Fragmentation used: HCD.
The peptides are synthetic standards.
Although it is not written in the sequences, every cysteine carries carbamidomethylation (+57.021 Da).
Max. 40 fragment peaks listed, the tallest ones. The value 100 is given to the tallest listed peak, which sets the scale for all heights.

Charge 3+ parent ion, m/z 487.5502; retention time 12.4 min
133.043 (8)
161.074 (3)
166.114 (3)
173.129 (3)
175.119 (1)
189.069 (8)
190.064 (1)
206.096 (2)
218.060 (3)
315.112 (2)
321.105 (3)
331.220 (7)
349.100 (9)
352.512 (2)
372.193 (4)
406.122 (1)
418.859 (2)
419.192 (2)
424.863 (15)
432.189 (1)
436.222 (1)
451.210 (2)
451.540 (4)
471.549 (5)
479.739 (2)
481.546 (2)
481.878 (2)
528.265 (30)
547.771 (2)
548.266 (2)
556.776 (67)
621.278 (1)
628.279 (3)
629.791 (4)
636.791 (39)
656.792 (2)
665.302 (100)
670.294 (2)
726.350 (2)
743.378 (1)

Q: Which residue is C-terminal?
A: R (arginine).

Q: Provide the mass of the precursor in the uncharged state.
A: Taking the proton mass 1.00728 off the m/z and then multiplying by 3 gives 1459.629 Da.

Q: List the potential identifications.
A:
1) MGCGPSQPAEDRR: very strong

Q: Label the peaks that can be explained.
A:
mz,ion
133.043,immonium C(cam)
161.074,a2
166.114,y2(2+)
175.119,y1
189.069,b2
190.064,GC-CO internal
218.060,GC internal
315.112,CGP internal
321.105,a3
331.220,y2
349.100,b3
372.193,y6(2+)
406.122,b4
424.863,y11(3+)
436.222,y7(2+)
479.739,y8(2+)
481.546,p-H2O(3+)
481.878,p-NH3(3+)
528.265,y9(2+)
547.771,y10-H2O(2+)
548.266,y10-NH3(2+)
556.776,y10(2+)
628.279,y11-NH3(2+)
636.791,y11(2+)
656.792,y12-NH3(2+)
665.302,y12(2+)
726.350,y6-NH3
743.378,y6